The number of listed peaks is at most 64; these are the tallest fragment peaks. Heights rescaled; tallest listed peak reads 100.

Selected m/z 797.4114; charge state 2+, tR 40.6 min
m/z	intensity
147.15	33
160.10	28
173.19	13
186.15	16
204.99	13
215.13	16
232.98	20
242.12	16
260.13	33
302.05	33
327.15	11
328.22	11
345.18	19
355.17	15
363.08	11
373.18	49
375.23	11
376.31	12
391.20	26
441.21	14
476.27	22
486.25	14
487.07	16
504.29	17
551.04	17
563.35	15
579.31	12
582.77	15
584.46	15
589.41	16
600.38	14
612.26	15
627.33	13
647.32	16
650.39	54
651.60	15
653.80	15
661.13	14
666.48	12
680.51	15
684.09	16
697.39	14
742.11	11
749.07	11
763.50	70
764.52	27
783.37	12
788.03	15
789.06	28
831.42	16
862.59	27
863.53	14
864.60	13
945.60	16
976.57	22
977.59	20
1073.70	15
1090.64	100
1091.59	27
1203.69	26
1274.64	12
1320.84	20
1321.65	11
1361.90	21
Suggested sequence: MTSAINNVLSSTDIK, 99%
Chemical formula: C66H116N18O25S | Calculated monoisotopic mass: 1592.8080 Da | Mass error: +0.2 ppm | Backbone bonds with an ion: 13 of 14 | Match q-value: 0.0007 | Observed mass: 1592.808 Da | Peptide ends: one end was not made by the enzyme | Residues the ladder does not order: M1-T2
Peak annotations: 147.15: y1; 260.13: y2; 375.23: y3; 476.27: y4; 563.35: y5; 650.39: y6; 763.50: y7; 862.59: y8; 976.57: y9; 1090.64: y10; 1203.69: y11; 1274.64: y12; 1361.90: y13; 391.20: b4; 504.29: b5; 831.42: b8; 215.13: b2-H2O; 302.05: b3-H2O; 373.18: b4-H2O; 486.25: b5-H2O; 600.38: b6-H2O; 764.52: y7 13C; 863.53: y8 13C; 1091.59: y10 13C

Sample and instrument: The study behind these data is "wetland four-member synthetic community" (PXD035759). Sample details: organism: Ruminiclostridium cellulolyticum + Desulfovibrio vulgaris + Methanospirillum hungatei + Methanosaeta concilii; strain: H10 + Hildenborough + JF-1 + GP6; material: cells (quad-culture cell pellet); medium: modified VM medium with 10 g/L cellulose. The protease here was trypsin. Setup: LTQ Orbitrap Elite, HCD. Fragment tolerance: 0.5 m/z.